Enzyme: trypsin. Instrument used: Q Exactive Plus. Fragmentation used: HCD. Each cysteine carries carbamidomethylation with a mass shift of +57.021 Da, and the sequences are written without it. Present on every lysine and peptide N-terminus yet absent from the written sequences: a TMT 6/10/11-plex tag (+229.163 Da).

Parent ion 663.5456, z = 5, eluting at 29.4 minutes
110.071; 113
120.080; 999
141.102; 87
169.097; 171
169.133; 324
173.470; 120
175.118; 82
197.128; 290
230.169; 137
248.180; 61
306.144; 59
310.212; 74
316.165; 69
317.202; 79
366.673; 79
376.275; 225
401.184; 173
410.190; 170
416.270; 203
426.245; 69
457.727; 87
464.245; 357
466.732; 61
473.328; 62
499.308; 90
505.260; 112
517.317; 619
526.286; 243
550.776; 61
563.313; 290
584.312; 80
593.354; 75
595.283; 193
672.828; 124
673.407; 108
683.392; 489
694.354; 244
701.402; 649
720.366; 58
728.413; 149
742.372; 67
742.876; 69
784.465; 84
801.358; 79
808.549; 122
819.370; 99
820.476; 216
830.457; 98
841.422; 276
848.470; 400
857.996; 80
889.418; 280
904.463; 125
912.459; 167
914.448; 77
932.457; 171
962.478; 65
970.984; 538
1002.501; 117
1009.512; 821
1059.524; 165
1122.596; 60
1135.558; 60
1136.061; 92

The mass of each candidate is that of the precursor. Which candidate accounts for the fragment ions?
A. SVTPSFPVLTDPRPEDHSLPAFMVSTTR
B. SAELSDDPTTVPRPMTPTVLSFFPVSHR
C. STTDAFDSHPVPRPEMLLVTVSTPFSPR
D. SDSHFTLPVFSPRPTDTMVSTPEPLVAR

The peptide is SVTPSFPVLTDPRPEDHSLPAFMVSTTR (A). Matched b and y ions: 16 for A, 2 for B, 4 for C and 2 for D.

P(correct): 99%
Assignments: y(1) = 175.12, y(4) = 464.25, y(5) = 563.31, y(6) = 694.35, y(7) = 841.42, y(8) = 912.46, y(9) = 1009.51, y(9)++ = 505.26, y(10) = 1122.60, y(17)++ = 970.98, y(20)++ = 1135.56, b(1) = 317.20, b(2) = 416.27, b(3) = 517.32, b(5) = 701.40, b(6) = 848.47, y(17)-NH3++ = 962.48, b(3)-H2O = 499.31, b(5)-H2O = 683.39, b(6)-H2O = 830.46, a(5) = 673.41, a(6) = 820.48, int PA-CO = 141.10, int PA = 169.10, int PV-CO = 169.13, int PV = 197.13, int PVL = 310.21, int PAF = 316.17, int PVLTD = 526.29, int PRPED = 595.28, imm H = 110.07, imm F = 120.08, cleaved tag = 230.17, y(20)++ isotope = 1136.06